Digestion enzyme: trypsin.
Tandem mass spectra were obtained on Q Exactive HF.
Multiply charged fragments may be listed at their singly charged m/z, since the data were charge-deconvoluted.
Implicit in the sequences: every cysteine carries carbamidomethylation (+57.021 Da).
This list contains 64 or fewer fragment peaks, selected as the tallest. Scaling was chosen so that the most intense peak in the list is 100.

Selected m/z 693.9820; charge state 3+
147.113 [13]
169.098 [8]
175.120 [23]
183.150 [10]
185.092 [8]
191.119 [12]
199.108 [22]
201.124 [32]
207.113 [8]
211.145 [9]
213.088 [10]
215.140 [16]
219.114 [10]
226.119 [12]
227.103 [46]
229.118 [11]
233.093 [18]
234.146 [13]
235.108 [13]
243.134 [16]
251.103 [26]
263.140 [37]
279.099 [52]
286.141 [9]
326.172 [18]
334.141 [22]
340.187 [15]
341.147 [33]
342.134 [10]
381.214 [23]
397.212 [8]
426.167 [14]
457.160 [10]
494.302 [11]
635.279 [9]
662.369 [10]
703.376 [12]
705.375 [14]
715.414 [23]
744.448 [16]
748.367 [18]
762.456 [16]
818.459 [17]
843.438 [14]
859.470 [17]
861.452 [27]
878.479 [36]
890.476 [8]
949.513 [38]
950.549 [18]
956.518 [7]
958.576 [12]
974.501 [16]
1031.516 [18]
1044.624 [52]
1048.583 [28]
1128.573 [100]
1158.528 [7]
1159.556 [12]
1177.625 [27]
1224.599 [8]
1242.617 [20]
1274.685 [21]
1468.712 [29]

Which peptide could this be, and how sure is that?
YDFADPENPGN[Deamidated]DHLIFSK (99%)

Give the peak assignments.
y1 147.113, y2 234.146, a2 251.103, b2 279.099, DFA internal 334.141, PEN internal 341.147, y3 381.214, b3 426.167, y4 494.302, PGN[Deamidated]DHL internal 635.279, y6 744.448, y7 859.470, y8 974.501, y9 1031.516, y10 1128.573, y11-H2O 1224.599, y11 1242.617, y13 1468.712

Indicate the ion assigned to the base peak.
The peak at m/z 1128.573 is the ion y10, which here means the last 10 residues (PGNDHLIFSK), charge 1+.

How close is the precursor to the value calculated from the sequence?
Theory gives m/z 693.9813; the error is then +1.0 ppm.

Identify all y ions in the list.
y1, y2, y3, y4, y6, y7, y8, y9, y10, y11 and y13.

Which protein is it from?
Transketolase 2 (tktB, A0ABY3YVY9), residues 60 to 77.